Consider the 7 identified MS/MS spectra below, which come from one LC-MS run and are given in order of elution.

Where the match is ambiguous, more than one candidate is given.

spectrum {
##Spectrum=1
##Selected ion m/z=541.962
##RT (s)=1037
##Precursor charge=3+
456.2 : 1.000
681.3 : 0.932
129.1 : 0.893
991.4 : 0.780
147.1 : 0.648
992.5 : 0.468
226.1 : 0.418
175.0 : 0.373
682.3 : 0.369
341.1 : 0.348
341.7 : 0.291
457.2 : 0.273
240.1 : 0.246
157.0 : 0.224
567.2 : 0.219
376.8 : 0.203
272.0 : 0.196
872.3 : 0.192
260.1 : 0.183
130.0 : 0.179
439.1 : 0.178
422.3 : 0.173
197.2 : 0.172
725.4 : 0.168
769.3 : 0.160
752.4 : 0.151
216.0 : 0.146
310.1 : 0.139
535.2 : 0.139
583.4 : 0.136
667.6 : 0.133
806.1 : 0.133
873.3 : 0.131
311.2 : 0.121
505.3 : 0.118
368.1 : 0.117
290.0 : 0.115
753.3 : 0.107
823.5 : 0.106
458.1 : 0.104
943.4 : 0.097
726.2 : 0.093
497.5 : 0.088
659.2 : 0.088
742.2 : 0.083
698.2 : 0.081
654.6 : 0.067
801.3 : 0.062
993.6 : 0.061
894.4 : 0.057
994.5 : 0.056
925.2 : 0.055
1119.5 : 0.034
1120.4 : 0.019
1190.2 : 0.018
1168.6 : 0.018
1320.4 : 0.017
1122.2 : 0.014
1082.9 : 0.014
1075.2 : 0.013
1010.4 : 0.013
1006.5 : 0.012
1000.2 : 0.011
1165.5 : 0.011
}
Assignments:
y_1 147.1
y_2 260.1
y_4 456.2
y_6 681.3
y_7 752.4
y_7++ 376.8
y_8 823.5
y_9 894.4
y_10 991.4
y_11 1119.5
y_14++ 725.4
y_15++ 769.3
b_2 175.0
b_3 290.0
b_8 801.3
b_9 872.3
b_10 943.4
y_1-H2O 129.1
y_5-NH3 567.2
b_2-H2O 157.0
b_3-H2O 272.0
b_10-H2O 925.2
y_3-H2O or y_6++ 341.1
y_13-NH3++ or y_13-H2O++ 659.2
y_4 M+1 457.2
y_6 M+1 682.3
b_9 M+1 873.3
y_10 M+1 992.5
y_11 M+1 1120.4
Candidate: SSN(+0.98)SQKPAAAPQPVIK, probability 0.98
Theoretical neutral mass: 1622.8628 Da
Explained intensity: 70%
Stretches of unproven order: S4-Q5, P11-Q12, P13-V14

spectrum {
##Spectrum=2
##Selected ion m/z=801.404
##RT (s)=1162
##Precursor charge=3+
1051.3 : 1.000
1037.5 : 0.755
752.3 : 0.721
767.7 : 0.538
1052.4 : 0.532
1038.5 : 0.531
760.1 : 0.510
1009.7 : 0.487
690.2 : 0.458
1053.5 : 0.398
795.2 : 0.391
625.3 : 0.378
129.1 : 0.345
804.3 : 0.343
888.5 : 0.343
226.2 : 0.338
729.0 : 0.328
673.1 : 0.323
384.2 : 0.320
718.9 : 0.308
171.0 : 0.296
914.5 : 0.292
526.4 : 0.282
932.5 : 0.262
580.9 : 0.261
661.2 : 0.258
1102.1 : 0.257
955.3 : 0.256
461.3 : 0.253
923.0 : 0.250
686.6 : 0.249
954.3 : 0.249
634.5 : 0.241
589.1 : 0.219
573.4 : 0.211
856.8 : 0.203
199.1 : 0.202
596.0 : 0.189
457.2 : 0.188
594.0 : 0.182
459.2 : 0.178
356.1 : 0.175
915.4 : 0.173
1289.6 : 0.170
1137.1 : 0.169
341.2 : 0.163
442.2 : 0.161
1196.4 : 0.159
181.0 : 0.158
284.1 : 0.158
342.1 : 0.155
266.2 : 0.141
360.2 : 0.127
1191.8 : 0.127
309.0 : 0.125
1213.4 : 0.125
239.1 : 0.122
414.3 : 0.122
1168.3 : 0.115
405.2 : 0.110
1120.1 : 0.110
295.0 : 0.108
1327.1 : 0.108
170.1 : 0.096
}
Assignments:
y_2 284.1
y_3 341.2
y_4 442.2
y_10 954.3
y_11 1051.3
y_11++ 526.4
y_13 1289.6
y_18++ 888.5
y_21+++ 673.1
y_22++ 1037.5
b_2 199.1
b_4 384.2
b_7 625.3
b_16++ 767.7
y_1-H2O 129.1
y_2-H2O 266.2
y_19-H2O++ 923.0
b_2-H2O 181.0
b_3-H2O 309.0
a_4 356.1
a_2 or y_3++ 171.0
y_15++ or b_24+++ 752.3
y_11 M+1 1052.4
Candidate: TPQGPGSNTGTLTHPSAGTPVTGHK with an M+2 precursor, probability 0.98
Theoretical neutral mass: 2399.1829 Da
Explained intensity: 44%
Stretches of unproven order: T1-P2, P5-S7, N8-L12, T13-H14, A17-V21, H24-K25

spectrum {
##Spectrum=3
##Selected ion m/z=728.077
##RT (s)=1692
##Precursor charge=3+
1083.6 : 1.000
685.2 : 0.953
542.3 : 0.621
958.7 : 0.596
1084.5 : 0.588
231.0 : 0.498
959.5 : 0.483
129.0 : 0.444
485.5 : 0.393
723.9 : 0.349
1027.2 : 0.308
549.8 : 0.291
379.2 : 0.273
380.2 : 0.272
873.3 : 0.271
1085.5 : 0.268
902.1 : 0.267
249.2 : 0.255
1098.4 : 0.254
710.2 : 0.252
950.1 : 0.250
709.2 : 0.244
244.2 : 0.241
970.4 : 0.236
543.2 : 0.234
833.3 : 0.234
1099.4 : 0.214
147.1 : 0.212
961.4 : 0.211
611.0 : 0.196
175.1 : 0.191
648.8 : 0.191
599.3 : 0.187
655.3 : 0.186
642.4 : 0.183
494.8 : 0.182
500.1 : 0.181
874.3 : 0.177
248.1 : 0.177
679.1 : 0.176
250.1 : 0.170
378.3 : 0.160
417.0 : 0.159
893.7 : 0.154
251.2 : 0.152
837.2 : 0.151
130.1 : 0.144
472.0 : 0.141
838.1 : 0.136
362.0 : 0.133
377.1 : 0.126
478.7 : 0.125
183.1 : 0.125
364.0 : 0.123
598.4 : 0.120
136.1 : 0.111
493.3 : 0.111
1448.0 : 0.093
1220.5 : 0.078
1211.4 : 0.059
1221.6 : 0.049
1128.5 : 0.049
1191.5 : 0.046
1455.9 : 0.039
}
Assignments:
y_1 147.1
y_7 873.3
y_9 1083.6
y_9++ 542.3
y_10 1220.5
y_10++ 611.0
y_12++ 723.9
y_14++ 837.2
y_15++ 902.1
y_16++ 958.7
y_17++ 1027.2
y_17+++ 685.2
b_3 379.2
b_7++ 417.0
b_8 961.4
b_9 1098.4
b_9++ 549.8
b_10++ 598.4
b_11++ 655.3
y_1-H2O 129.0
b_2-H2O 248.1
y_9+++ or b_3-NH3 362.0
b_17+++ or y_17-H2O+++ 679.1
y_7 M+1 874.3
y_9 M+1 1084.5
b_9 M+1 1099.4
y_10 M+1 1221.6
Candidate: KHLEINPEHPIVETLRQK with an M+1 precursor, probability 0.99
Theoretical neutral mass: 2180.2066 Da
Explained intensity: 55%
Stretches of unproven order: I5-N6, V12-Q17

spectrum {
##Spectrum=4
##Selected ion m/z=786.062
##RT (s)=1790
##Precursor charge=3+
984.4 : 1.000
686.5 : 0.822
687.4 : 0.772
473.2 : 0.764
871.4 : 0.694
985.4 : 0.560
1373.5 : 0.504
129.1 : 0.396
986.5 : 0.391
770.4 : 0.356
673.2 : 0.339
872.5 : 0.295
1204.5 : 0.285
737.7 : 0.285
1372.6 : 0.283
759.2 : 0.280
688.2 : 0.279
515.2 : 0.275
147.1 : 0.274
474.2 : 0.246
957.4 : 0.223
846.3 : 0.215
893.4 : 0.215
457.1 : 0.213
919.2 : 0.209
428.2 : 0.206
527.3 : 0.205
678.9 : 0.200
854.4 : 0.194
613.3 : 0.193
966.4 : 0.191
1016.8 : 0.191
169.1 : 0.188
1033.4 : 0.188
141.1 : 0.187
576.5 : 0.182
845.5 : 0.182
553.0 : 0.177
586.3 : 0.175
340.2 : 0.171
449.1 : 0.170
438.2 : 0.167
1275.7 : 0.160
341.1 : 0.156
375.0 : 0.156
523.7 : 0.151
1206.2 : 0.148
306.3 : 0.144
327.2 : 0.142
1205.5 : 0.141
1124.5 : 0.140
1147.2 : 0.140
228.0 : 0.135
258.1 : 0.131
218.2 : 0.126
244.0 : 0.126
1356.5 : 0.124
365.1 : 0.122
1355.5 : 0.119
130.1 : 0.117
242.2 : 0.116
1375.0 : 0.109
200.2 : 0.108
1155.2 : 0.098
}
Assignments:
y_1 147.1
y_2 218.2
y_5 473.2
y_6 586.3
y_7 673.2
y_9 845.5
y_11 1033.4
y_13 1204.5
y_14 1275.7
y_15 1372.6
y_15++ 686.5
b_11 871.4
b_12 984.4
y_1-H2O 129.1
y_15-NH3 1355.5
b_12-H2O 966.4
y_5 M+1 474.2
b_11 M+1 872.5
b_12 M+1 985.4
y_13 M+1 1205.5
y_15-NH3 M+1 1356.5
Candidate: KTGSPGAGGTGIPAGNSTGN(+0.98)SLPASAK, probability 0.90
Theoretical neutral mass: 2355.1666 Da
Explained intensity: 45%
Stretches of unproven order: K1-G11, G15-N16, S17-T18, G19-N20, P23-S25

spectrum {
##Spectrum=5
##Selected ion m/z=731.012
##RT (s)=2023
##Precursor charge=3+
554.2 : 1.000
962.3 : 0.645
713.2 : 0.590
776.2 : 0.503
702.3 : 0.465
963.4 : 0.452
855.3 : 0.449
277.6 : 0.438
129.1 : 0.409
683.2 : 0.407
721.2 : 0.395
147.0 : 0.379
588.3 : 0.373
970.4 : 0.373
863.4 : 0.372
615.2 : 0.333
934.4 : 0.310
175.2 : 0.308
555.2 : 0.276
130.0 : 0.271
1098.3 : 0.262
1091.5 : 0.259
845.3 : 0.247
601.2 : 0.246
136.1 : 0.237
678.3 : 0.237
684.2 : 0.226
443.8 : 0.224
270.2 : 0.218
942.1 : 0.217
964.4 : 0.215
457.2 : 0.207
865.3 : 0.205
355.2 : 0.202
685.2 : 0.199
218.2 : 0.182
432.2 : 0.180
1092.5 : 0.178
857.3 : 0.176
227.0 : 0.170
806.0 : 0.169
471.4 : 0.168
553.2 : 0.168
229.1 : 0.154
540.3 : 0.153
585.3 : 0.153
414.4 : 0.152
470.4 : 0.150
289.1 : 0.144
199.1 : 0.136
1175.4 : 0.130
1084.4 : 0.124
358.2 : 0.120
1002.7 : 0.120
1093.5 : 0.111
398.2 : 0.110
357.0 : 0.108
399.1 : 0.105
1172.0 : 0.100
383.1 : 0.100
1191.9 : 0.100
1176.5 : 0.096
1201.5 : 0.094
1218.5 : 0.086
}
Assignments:
y_1 175.2
y_4 457.2
y_4++ 229.1
y_5 554.2
y_5++ 277.6
y_6 683.2
y_8 855.3
y_9 970.4
y_10 1098.3
b_2 270.2
b_6 776.2
b_7 863.4
b_7++ 432.2
b_8 962.3
b_9 1091.5
y_3-NH3 383.1
b_7-H2O 845.3
b_10-H2O++ 601.2
imm Y 136.1
y_5 M+1 555.2
y_6 M+1 684.2
b_8 M+1 963.4
b_9 M+1 1092.5
Candidate: IREVYDSVEQDGDEPGPQR with an M+2 precursor, probability 0.99
Theoretical neutral mass: 2188.0033 Da
Explained intensity: 48%
Stretches of unproven order: I1-R2, E3-D6, G12-D13, G16-Q18

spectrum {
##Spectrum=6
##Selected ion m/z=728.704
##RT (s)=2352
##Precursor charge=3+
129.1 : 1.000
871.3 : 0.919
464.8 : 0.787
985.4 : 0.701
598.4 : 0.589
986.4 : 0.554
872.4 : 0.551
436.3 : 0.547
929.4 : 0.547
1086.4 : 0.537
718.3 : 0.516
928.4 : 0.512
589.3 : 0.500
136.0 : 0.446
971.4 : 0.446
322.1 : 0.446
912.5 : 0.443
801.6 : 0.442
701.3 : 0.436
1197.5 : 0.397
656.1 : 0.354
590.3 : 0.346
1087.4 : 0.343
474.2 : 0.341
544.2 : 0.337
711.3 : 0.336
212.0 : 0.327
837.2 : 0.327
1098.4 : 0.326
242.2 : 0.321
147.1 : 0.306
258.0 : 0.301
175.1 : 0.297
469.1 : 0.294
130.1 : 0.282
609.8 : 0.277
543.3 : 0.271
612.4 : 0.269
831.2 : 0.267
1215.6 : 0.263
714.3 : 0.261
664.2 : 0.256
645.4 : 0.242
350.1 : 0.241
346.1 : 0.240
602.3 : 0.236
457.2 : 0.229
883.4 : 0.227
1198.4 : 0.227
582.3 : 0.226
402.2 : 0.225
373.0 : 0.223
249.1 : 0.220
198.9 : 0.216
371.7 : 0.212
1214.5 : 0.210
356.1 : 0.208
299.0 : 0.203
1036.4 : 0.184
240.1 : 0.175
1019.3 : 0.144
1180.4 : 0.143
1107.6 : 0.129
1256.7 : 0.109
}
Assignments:
y_1 147.1
y_3 346.1
y_4 474.2
y_5 589.3
y_6 718.3
y_7 831.2
y_8 928.4
y_8++ 464.8
y_9 985.4
y_10 1086.4
y_10++ 544.2
y_11 1214.5
b_5 543.3
b_8++ 436.3
b_10 1098.4
b_12 1256.7
y_1-H2O 129.1
y_4-NH3 457.2
b_8 or y_16++ 871.3
b_19++ or y_19-H2O++ 1019.3
y_9 M+1 986.4
y_10 M+1 1087.4
Candidate: KSPMVEQAVQTGPLEN(+0.98)QAQK, probability 0.90; KSPMVEQAVQTGPLENQ(+0.98)AQK, probability 0.10
Positional isomers that this scan does not fully resolve.
Theoretical neutral mass: 2183.0892 Da
Explained intensity: 43%
Stretches of unproven order: K1-V5, E6-A8, A18-Q19

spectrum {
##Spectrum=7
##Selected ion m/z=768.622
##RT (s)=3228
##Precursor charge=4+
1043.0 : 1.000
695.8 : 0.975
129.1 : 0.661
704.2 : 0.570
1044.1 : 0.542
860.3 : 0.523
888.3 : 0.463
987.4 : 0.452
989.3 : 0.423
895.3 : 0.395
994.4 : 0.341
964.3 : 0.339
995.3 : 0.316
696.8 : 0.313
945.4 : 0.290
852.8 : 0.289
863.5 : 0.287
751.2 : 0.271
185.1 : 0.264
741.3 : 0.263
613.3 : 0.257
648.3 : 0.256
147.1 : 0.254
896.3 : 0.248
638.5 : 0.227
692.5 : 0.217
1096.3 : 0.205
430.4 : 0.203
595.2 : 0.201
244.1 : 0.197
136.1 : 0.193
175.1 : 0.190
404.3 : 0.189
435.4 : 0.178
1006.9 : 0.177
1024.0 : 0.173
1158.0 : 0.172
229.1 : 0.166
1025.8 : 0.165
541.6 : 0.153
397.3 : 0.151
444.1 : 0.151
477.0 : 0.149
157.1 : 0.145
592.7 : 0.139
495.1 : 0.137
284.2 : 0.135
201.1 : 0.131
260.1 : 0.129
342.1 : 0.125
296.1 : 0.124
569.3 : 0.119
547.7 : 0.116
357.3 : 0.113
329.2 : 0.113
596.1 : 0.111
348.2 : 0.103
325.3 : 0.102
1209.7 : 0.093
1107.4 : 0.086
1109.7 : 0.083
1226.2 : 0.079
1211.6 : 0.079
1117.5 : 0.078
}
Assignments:
y_1 147.1
y_2 260.1
y_4 404.3
y_6 648.3
y_8 860.3
y_9 989.3
y_9++ 495.1
y_10 1117.5
y_16++ 895.3
y_18++ 994.4
y_19++ 1043.0
y_19+++ 695.8
b_2 185.1
b_8 888.3
b_9 987.4
y_1-H2O 129.1
y_3-H2O 329.2
b_3-H2O 296.1
b_7-H2O 741.3
a_2 157.1
Candidate: LAEKESTEVPPTPSDIEMKEPDEN(+0.98)GSLK, probability 0.95
Theoretical neutral mass: 3070.4540 Da
Explained intensity: 45%
Stretches of unproven order: L1-A2, E3-E8, P11-T12, P13-M18, P21-D22, E23-N24, G25-S26

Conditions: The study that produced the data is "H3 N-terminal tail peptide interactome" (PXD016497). The origin of the sample is Xenopus laevis. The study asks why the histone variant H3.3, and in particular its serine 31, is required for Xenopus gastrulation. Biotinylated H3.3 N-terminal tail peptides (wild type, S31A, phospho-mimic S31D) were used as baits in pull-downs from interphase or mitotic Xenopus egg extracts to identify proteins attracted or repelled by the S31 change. The sample: material: egg extract; extract: biotinylated H3.3 N-terminal tail peptide pull-down, streptavidin beads. Protease used: trypsin. Setup: Orbitrap Fusion, HCD. Fragment m/z values are accurate only to about 0.5.